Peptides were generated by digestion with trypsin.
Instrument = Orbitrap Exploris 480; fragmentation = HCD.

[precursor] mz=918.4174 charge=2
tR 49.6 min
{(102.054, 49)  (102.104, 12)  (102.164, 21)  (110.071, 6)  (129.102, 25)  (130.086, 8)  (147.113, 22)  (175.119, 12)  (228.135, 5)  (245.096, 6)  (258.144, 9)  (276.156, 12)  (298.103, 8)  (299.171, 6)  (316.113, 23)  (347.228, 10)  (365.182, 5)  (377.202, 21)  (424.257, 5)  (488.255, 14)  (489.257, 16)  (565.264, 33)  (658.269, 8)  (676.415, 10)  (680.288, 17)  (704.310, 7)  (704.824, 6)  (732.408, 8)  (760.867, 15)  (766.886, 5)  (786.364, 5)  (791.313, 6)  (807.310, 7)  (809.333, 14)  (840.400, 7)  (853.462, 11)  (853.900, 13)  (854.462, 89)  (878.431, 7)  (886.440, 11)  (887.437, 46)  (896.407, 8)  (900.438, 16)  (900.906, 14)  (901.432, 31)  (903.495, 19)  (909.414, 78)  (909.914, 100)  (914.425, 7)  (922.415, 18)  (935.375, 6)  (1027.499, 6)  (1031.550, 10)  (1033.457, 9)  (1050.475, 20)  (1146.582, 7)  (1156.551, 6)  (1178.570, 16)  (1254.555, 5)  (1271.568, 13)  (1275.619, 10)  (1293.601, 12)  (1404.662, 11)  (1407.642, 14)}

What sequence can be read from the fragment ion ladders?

The precursor has m/z 918.4174 and charge 2+, which gives a neutral mass of 1834.820 Da.

Starting from water plus a proton (19.018), the y series reads from the C-terminus:
y1 147.113: +128.095 = K
y2 276.156: +129.043 = E
y3 377.202: +101.046 = T
y5 565.264: +188.062 = a gap (could be G + M, or S + T, in either order)
y6 680.288: +115.024 = D
y7 809.333: +129.045 = E
y8 922.415: +113.082 = L/I
y9 1050.475: +128.060 = Q
y10 1178.570: +128.095 = K
y11 1293.601: +115.031 = D
y12 1407.642: +114.041 = N
Last y ion to whole peptide (MH+): 428.19 = an unassigned stretch

b ladder as read from the N-terminus, with a proton (1.007) as the base:
b ion 316.113: +315.106 = a gap (could be E + W, in either order)
b ion 658.269: +342.156 = an unassigned stretch
b ion 786.364: +128.095 = K
b ion 914.425: +128.061 = Q
b ion 1027.499: +113.074 = L/I
b ion 1156.551: +129.052 = E
b ion 1271.568: +115.017 = D

The complement of y 1407.642 lies 113.08 from b 316.113: L/I

These steps get as far as [gap 315.106]LNDKQLED[gap 188.062]TEK, leaving the gaps open. L stands for leucine or isoleucine, which have the same mass.

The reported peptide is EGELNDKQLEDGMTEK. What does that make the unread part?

315.106: EGE, 315.107 by calculation
188.062: GM, 188.062 by calculation
Whole peptide: calculated 1834.825 Da, measured 1834.820.

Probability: 0.99
Identified fragments:
147.113: y1
276.156: y2
377.202: y3
565.264: y5
680.288: y6
809.333: y7
922.415: y8
1050.475: y9
1178.570: y10
1293.601: y11
1407.642: y12
760.867: y13^2
853.900: y15^2
316.113: b3
658.269: b6
786.364: b7
914.425: b8
1027.499: b9
1156.551: b10
1271.568: b11
129.102: y1-H2O
130.086: y1-NH3
258.144: y2-H2O
791.313: y7-H2O
1033.457: y9-NH3
298.103: b3-H2O
896.407: b8-H2O
1254.555: b11-NH3
102.054: a1
909.414: p-H2O^2
909.914: p-NH3^2
228.135: int(LN)